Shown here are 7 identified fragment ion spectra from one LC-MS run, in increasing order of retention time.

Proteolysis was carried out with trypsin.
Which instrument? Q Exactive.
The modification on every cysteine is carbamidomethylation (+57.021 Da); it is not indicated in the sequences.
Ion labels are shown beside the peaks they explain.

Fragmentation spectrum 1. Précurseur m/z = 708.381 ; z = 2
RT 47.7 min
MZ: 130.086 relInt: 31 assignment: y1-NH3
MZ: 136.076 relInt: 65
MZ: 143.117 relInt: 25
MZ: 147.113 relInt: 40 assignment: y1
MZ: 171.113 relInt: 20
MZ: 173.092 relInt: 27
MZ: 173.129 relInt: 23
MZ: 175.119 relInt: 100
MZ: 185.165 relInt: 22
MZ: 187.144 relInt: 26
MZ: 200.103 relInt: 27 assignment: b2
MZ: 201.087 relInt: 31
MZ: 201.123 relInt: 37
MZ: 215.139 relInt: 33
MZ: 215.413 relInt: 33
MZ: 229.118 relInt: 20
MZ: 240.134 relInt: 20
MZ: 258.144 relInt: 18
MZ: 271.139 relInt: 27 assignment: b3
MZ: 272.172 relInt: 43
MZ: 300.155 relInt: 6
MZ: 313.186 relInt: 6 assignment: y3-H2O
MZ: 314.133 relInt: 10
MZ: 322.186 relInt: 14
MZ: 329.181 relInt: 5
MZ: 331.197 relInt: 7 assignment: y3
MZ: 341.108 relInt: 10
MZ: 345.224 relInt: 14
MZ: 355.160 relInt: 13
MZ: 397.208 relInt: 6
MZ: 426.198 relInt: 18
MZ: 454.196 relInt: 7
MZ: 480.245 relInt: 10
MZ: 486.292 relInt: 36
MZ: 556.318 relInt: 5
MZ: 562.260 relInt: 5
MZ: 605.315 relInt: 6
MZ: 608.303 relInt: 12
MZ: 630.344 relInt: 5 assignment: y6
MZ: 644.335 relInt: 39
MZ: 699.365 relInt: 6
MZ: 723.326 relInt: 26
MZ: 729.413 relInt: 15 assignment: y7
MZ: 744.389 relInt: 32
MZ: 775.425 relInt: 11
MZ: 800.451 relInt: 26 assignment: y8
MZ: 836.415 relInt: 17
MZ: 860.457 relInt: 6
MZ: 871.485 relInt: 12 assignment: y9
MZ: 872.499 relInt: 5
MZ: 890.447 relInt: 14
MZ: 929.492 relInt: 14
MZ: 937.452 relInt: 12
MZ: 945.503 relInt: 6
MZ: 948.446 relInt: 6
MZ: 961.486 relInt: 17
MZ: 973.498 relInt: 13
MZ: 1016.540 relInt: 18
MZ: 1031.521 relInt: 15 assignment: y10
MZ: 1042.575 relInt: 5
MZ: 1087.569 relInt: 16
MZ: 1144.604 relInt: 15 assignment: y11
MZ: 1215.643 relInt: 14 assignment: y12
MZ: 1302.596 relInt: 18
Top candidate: AQAICAAVGIEPSK via the M+1 peak
Confidence: 90%

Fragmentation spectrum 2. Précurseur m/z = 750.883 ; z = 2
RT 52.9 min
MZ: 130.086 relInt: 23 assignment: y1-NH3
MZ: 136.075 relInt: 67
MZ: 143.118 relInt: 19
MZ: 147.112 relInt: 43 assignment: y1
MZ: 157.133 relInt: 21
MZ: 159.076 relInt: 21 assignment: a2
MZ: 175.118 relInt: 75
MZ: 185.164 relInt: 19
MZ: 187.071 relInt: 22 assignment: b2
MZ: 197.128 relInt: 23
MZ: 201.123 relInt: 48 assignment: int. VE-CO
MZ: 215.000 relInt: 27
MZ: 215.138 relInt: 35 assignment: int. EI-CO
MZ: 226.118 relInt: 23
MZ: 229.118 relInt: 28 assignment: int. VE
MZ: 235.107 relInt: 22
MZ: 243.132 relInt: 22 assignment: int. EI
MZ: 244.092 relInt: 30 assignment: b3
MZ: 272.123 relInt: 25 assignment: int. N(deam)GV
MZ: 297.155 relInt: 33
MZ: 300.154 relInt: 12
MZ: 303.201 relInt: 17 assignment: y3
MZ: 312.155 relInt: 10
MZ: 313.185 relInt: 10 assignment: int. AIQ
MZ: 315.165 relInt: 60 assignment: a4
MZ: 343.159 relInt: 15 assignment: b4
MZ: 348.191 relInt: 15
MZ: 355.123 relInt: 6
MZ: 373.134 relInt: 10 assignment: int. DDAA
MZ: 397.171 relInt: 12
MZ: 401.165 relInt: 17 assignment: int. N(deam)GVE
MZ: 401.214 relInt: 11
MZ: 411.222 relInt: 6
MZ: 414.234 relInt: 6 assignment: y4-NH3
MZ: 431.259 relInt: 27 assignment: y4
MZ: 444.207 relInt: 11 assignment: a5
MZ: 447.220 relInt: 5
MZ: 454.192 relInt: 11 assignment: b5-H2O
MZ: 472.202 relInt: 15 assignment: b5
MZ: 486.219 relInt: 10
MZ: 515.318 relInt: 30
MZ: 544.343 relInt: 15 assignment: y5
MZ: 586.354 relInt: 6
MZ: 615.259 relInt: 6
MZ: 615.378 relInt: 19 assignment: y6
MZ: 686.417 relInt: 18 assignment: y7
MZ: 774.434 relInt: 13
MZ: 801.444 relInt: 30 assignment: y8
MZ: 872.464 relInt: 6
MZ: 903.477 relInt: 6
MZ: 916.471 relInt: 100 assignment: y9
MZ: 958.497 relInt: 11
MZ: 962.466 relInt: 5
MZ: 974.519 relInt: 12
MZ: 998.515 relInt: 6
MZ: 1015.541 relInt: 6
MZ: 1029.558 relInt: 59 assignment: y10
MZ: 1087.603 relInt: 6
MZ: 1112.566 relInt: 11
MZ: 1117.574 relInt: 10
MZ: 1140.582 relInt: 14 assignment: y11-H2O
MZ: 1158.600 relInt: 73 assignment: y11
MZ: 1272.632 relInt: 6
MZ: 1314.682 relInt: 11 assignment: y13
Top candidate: AN(deam)GVEIDDAAIQGVK
Confidence: 98%

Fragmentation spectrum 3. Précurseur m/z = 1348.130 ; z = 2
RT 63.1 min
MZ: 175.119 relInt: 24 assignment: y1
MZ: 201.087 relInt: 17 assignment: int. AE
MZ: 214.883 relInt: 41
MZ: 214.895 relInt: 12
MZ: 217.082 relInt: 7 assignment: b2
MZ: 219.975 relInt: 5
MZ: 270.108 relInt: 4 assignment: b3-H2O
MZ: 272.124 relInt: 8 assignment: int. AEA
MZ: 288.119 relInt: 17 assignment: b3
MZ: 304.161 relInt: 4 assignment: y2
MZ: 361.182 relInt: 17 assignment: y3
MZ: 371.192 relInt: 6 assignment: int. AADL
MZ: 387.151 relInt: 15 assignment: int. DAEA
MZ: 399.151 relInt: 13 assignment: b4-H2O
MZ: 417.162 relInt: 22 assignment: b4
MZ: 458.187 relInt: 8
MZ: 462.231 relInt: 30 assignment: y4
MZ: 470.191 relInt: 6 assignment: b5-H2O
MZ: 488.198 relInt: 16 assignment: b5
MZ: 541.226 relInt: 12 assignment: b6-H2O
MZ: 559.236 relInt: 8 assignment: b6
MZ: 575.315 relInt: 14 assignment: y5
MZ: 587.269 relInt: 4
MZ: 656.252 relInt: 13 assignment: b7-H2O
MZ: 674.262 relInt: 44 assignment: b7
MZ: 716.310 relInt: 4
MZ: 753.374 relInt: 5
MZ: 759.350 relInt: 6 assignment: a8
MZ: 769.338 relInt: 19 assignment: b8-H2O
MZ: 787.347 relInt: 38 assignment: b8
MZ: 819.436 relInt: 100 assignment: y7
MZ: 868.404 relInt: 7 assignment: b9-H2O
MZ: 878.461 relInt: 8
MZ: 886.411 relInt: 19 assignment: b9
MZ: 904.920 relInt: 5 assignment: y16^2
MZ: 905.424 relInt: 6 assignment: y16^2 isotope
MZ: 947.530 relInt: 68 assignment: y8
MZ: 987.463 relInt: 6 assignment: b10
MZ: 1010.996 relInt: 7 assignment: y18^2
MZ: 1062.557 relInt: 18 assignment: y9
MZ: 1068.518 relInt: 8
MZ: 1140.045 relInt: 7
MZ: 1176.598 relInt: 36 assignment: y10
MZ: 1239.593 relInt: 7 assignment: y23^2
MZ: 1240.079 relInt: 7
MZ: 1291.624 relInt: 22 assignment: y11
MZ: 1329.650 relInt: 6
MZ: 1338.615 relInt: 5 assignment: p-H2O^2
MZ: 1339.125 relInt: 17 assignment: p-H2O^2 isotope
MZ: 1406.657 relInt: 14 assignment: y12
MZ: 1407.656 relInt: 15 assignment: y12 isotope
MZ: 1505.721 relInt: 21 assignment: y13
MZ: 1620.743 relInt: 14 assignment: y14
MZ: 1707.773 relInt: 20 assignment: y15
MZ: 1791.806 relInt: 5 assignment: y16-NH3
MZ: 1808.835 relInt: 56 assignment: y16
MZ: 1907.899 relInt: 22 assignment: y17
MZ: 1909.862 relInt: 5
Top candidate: TDAEAADLVTSDVDDNDKPFLTGER via the M+1 peak
Confidence: 99%

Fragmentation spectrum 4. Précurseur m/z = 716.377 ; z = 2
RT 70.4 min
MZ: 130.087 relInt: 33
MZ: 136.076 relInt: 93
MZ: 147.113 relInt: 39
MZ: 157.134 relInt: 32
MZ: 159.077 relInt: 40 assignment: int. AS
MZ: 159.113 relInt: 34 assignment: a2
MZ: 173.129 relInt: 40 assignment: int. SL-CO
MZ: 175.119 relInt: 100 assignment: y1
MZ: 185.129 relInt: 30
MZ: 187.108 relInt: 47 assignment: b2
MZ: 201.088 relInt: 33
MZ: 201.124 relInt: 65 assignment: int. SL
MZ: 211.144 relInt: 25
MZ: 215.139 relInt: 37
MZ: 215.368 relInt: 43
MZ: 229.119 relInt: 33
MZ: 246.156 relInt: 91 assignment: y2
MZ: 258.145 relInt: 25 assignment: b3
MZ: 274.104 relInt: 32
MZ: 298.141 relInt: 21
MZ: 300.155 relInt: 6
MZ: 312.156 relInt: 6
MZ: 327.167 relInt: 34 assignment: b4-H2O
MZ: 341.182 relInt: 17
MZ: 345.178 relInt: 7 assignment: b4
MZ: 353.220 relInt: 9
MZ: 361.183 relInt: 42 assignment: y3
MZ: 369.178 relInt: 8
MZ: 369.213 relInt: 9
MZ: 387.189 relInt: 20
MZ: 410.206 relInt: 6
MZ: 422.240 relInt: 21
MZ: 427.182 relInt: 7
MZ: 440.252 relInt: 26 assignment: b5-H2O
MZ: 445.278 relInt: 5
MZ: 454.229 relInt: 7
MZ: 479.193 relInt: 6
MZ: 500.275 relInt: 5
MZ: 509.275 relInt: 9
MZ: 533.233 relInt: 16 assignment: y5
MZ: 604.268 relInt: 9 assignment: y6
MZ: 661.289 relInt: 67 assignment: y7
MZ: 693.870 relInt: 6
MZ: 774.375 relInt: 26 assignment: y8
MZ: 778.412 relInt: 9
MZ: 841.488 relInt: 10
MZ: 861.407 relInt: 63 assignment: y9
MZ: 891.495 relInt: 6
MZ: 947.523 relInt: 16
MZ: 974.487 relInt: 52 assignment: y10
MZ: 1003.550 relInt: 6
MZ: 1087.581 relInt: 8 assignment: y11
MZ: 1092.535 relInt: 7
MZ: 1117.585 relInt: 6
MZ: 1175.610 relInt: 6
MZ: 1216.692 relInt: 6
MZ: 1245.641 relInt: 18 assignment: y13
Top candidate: SVASLLSLGAGN(deam)N(deam)AR
Confidence: 99%

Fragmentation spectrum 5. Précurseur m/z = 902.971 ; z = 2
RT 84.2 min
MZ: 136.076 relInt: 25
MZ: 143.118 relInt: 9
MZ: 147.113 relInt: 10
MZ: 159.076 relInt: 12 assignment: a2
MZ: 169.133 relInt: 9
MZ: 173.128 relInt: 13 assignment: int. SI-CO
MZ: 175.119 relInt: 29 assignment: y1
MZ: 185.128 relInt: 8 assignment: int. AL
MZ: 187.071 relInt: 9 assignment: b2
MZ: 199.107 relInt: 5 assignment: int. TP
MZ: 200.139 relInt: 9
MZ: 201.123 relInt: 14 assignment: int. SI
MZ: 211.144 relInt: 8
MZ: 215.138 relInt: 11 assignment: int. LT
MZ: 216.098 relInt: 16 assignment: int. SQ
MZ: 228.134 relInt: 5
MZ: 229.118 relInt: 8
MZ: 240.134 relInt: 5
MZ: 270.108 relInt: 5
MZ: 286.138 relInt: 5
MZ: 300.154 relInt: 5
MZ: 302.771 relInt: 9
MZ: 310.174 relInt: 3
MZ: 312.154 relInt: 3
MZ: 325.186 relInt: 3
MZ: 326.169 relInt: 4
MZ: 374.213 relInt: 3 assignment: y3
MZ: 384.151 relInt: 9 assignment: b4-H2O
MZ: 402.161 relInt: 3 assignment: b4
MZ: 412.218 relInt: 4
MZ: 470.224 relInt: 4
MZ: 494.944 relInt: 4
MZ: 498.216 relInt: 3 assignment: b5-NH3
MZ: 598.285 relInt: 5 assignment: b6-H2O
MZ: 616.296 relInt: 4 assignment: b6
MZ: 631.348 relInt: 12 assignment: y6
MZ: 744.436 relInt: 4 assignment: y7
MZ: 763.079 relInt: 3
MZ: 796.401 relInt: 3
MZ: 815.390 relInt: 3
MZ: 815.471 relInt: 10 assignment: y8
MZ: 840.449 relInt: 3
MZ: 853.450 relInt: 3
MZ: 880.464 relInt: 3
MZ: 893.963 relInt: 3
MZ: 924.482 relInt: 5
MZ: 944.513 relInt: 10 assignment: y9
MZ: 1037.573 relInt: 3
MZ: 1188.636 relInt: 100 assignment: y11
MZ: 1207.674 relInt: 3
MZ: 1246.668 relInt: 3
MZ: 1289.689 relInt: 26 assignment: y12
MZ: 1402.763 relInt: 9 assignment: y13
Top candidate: N(deam)ASQLTPFEALGSIQAR via the M+1 peak
Confidence: 90%

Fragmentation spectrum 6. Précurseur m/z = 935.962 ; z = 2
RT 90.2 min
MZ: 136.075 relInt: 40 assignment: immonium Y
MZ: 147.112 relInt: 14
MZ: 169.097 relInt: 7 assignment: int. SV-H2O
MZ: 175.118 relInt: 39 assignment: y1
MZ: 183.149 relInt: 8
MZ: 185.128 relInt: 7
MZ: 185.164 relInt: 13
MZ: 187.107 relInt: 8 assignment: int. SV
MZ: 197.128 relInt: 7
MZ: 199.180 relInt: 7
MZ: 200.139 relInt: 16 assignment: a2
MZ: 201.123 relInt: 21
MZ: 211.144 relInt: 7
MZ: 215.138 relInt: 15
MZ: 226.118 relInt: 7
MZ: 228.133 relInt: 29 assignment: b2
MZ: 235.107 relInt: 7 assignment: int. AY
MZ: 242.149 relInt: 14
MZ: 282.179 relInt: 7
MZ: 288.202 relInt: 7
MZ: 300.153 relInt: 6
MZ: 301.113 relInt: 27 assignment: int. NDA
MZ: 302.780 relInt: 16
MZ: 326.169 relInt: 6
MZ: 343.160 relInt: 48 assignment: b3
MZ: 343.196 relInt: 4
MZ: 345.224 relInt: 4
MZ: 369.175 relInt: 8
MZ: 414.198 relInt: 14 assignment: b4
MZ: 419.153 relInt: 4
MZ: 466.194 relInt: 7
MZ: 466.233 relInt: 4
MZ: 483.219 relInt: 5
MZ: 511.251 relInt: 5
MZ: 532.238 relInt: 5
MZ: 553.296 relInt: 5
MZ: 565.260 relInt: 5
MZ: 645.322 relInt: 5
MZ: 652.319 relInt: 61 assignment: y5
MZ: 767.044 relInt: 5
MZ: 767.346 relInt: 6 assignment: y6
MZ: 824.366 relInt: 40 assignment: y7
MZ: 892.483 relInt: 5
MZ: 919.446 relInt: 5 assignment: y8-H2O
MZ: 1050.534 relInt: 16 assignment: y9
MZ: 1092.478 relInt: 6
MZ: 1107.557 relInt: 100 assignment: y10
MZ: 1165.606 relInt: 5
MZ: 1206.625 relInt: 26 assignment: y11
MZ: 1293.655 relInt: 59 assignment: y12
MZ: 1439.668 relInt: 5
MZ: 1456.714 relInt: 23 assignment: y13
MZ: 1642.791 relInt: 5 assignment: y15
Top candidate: LNDAYSVGLLGDWGSFR via the M+1 peak
Confidence: 99%

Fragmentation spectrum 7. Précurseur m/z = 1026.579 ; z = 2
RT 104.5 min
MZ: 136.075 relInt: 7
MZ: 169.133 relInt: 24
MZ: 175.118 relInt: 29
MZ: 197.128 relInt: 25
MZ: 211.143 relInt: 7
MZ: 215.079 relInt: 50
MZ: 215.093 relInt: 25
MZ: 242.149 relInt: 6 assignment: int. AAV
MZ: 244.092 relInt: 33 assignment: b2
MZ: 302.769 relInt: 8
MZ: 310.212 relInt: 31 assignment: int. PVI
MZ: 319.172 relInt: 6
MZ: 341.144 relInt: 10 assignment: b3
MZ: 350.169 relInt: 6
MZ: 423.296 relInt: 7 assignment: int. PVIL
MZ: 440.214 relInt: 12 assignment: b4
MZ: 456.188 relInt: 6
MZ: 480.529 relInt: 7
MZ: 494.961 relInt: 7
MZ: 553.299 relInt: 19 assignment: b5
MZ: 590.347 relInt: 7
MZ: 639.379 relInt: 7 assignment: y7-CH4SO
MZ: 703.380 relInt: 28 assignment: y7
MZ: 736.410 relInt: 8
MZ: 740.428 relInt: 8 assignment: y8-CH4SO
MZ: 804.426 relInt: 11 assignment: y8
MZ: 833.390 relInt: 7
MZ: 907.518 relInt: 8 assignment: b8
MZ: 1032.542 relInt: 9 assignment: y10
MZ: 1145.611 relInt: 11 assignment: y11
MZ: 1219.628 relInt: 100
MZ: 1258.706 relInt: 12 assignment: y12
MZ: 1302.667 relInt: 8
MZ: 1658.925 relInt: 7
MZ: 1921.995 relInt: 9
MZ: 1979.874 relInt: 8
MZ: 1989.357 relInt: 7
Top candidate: DQPVILQLLDITPAM(ox)AAVK
Confidence: 85%
Next best: DQPVILQLLDITP(ox)AMAAVK (prob. 10%)